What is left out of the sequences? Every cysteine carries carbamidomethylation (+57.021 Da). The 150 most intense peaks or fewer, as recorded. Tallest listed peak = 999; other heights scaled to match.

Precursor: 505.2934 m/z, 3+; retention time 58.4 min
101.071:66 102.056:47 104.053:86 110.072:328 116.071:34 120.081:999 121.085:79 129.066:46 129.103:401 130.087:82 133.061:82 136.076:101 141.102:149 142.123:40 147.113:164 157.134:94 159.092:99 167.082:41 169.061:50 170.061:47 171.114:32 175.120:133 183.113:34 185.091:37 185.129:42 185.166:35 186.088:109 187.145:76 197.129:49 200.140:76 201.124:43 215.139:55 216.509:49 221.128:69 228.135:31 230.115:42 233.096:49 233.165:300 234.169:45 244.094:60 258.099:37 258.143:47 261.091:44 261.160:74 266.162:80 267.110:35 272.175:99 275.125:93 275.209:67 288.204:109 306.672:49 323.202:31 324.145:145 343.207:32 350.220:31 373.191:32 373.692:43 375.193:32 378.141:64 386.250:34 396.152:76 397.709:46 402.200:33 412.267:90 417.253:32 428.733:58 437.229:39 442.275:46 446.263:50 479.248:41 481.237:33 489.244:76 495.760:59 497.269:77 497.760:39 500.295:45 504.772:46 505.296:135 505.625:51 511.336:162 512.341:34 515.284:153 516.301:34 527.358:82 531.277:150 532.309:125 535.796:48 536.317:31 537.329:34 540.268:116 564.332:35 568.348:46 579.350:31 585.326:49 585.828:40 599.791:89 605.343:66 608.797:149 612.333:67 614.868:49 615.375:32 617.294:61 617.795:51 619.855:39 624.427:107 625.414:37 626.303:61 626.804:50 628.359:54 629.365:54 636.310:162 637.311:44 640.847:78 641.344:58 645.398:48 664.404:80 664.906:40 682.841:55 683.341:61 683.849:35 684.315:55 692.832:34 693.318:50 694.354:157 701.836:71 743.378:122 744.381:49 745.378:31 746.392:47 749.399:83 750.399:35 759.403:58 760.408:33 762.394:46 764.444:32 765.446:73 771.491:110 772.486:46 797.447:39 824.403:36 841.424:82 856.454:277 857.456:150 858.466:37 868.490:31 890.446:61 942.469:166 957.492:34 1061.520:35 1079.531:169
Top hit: DGTKIPMFIVHKK
Est. probability: 99%
PTMs: none
Elemental formula: C70H116N18O17S
Precursor error: +6.4 ppm
Intensity explained: 29%
Bonds covered: 9 of 12
Protein: Prolyl endopeptidase (Prep, Q9QUR6)
Protein positions: 446-458
Observed mass: 1512.858 Da
Order taken from the database: D1-K4
Assigned peaks:
mz,ion
104.05,immonium M
110.07,immonium H
120.08,immonium F
121.09,immonium F M+1
129.10,y1-18
130.09,y1-17
147.11,y1
258.14,b5^2
275.21,y2
306.67,b6^2
350.22,int IVH
386.25,y6^2
402.20,b4
412.27,y3
497.27,b5-18
500.30,y8^2
511.34,y4
512.34,y4 M+1
515.28,b5
612.33,b6
743.38,b7
744.38,b7 M+1
745.38,b7 M+2
771.49,y6
890.45,b8

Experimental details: The origin of the sample is Mus musculus. Recorded for this sample: genotype: wild type; health: healthy. Proteins were subjected to digestion with trypsin. Fragment spectra were generated by HCD and measured on Q Exactive HF-X.